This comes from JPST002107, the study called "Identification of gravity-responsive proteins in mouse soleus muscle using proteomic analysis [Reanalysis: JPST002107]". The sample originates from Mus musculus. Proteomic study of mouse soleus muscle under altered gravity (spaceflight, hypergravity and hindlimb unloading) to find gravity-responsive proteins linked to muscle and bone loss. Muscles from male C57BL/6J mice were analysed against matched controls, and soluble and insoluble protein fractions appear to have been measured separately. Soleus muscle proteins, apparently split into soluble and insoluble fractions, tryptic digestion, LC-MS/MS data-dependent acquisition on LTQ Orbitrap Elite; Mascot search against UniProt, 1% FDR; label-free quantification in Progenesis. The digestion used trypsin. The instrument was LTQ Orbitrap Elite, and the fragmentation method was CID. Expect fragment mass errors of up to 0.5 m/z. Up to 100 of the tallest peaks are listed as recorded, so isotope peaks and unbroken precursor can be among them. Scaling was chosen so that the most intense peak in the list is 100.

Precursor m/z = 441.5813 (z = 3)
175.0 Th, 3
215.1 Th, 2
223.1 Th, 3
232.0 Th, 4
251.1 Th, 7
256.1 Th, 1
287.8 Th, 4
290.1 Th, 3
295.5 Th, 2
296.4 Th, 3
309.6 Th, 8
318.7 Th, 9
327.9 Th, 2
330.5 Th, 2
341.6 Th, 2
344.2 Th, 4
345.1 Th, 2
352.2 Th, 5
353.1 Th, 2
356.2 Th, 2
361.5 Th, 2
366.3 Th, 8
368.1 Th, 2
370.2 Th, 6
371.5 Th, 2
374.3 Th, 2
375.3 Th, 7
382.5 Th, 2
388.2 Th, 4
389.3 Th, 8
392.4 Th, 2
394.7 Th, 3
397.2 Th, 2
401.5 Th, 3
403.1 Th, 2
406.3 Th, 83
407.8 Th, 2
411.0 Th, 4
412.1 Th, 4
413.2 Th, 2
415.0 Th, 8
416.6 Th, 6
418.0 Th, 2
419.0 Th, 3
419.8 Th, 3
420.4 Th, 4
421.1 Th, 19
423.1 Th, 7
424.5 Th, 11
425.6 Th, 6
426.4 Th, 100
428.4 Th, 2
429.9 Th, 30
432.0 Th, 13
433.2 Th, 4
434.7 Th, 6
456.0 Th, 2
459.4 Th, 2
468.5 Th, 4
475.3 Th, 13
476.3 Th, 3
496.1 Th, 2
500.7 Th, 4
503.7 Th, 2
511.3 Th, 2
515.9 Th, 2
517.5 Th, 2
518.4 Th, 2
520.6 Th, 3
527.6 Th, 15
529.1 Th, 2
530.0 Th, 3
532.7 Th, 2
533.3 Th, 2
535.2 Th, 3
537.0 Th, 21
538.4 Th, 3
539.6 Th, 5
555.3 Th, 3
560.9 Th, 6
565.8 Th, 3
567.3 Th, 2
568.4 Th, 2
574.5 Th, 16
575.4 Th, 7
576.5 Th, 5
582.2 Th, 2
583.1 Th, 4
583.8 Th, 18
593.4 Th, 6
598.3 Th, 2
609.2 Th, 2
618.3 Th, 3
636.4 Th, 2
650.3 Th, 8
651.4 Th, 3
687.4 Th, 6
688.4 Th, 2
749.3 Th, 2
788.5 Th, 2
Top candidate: HLHFTLVK[Carbamidomethyl]DR, fairly high or HLHFTLVKD[Carbamidomethyl]R, very low
Chemical formula: C60H95N19O15
Theoretical neutral mass: 1321.7255 Da
Matched intensity: 17%
Cleavages seen: 8 of 9
Measured neutral mass: 1321.722 Da
Order not fixed by the main ion series: H1-L2
Fragment ions, assuming the first: y1 at 175.0, b2 at 251.1, y2 at 290.1, b5-H2O++ at 309.6, b5++ at 318.7, b6-H2O++ at 366.3, b3 at 388.2, y3 at 475.3, y3 M+1 at 476.3, b4 at 535.2, y8++ at 537.0, y4 at 574.5, y4 M+1 at 575.4, y5 at 687.4, y5 M+1 at 688.4